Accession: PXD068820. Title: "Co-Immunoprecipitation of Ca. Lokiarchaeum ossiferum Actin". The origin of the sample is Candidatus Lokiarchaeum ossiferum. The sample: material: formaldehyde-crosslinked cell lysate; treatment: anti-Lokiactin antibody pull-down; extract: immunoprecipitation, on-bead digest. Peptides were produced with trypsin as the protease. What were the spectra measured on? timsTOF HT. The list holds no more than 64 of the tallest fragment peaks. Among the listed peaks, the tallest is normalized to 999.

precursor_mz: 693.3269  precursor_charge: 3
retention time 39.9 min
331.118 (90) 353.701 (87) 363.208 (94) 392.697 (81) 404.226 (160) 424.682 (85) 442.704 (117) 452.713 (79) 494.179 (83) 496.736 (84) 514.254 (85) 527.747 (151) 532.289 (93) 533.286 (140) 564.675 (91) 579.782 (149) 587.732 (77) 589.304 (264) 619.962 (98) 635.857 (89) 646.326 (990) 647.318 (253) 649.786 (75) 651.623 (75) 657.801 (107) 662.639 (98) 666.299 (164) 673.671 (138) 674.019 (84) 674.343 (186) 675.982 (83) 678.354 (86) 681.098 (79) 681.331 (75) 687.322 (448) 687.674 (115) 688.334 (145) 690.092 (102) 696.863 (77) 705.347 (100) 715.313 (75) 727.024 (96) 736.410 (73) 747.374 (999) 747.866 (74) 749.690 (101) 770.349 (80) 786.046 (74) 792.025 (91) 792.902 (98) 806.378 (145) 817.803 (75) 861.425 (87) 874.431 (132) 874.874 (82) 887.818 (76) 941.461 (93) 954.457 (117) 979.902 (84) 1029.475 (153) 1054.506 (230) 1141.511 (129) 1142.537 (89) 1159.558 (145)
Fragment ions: 404.23 -> y4; 532.29 -> y6 +GA; 589.30 -> y7 +G; 646.33 -> y8 +G; 747.37 -> y9 +T; 792.90 -> y16++; 874.43 -> y17++ +Y; 331.12 -> b3 +SDQ; 494.18 -> b4 +Y; 806.38 -> b7 +GRV; 1054.51 -> b9 +FT; 527.75 -> b9++; 1141.51 -> b10 +S; 666.30 -> b11++ +W(kyn); 657.80 -> b11-NH3++; 687.32 -> p-H2O+++
Top hit: SDQYGRVFTSW(kyn)TGGGAAASR
Probability correct: 0.90
Modifications: oxidation to kynurenine on W11 | Theoretical neutral mass: 2076.9613 Da | Precursor error: -1.2 ppm | Share of listed intensity explained: 47% | Cleavages seen: 10 of 19 | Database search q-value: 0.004 | From protein: Protease 1 (P15636) | Location: 429-448 | Species: Achromobacter lyticus | Precursor neutral mass: 2076.959 Da